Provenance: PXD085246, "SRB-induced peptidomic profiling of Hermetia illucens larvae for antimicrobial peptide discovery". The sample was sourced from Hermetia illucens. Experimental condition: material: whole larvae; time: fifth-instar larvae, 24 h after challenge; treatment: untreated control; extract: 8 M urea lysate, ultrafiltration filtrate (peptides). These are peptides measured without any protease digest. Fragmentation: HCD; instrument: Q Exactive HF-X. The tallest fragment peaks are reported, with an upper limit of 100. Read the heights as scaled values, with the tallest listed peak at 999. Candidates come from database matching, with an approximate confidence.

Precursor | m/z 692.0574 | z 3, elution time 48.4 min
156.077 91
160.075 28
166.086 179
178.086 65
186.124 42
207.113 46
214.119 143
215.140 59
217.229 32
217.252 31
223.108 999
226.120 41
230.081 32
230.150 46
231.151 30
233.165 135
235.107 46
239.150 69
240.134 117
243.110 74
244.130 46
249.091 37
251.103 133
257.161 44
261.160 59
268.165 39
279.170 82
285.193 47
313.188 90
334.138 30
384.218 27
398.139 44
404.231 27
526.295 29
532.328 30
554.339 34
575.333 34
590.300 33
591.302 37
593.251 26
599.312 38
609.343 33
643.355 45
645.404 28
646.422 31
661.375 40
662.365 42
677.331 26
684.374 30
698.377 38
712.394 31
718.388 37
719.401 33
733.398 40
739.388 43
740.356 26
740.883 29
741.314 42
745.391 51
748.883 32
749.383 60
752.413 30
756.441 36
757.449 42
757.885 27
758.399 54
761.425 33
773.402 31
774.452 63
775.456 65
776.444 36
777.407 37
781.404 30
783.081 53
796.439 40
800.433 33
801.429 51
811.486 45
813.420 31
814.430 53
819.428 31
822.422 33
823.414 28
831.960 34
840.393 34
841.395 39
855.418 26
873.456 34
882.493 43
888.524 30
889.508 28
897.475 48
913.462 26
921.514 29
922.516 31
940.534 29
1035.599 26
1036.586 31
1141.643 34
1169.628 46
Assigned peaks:
- 156.077: y1
- 186.124: a3
- 207.113: y4++
- 214.119: b3
- 243.110: y2
- 285.193: a4
- 313.188: b4
- 609.343: y6
- 698.377: y14++
- 796.439: y16++
- 831.960: y17++
Proposed peptides: {"GGVVVAPVAHVAHVATPVAVSH": 0.90}
Elemental formula: C94H152N28O25
Theoretical neutral mass: 2073.1483 Da
Bond coverage: 9 of 21
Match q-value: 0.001
Stretches of unproven order: G1-V3, P7-V8, A9-T16, P17-V18, A19-V20